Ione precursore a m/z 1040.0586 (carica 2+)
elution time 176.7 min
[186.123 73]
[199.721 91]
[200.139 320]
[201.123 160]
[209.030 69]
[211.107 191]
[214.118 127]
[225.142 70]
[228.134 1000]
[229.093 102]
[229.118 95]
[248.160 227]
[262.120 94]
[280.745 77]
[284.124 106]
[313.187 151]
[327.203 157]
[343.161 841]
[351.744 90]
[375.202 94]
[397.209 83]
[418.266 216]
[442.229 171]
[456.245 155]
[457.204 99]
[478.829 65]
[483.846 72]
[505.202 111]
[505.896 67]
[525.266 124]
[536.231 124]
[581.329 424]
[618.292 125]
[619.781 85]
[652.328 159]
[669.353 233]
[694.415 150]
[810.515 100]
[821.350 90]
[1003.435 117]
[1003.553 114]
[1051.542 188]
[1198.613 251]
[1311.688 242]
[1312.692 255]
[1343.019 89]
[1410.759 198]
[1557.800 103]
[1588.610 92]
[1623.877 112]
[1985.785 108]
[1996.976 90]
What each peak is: 248.160 y2 +TK; 418.266 y4 +GL; 581.329 y5 +Y; 694.415 y6 +I; 1051.542 y9 +NNE; 1198.613 y10 +F; 1311.688 y11 +L; 1410.759 y12 +V; 1623.877 y14 +NV; 228.134 b2 +NL; 343.161 b3 +D; 456.245 b4 +I; 669.353 b6 +NV; 211.107 b2-NH3; 652.328 b6-NH3; 200.139 a2; 186.123 int(NV-CO); 201.123 int(LD-CO); 214.118 int(NV); 229.093 int(NN); 229.118 int(LD); 262.120 int(FN); 313.187 int(NVV); 327.203 int(INV); 375.202 int(LFN); 442.229 int(DINV); 505.202 int(FNNE); 1312.692 y11 isotope
Proposed peptide: NLDINVVLFNNEIYGLTK
Confidence: firm, 99%
Other candidates: none in contention
Monoisotopic mass: 2078.1048 Da | Share of listed intensity explained: 74% | Backbone bonds with an ion: 11 of 17 | Organism: Chlorobaculum tepidum | Order taken from the database: N1-L2, N5-V6, N10-E12, G15-L16, T17-K18

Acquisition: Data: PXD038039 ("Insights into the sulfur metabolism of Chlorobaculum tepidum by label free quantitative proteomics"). Species of origin: Chlorobaculum tepidum TLS. Sample conditions: material: whole cell lysate; time: 40 hours post incubation. Peptides were generated by digestion with trypsin. Precursor fragmentation: HCD.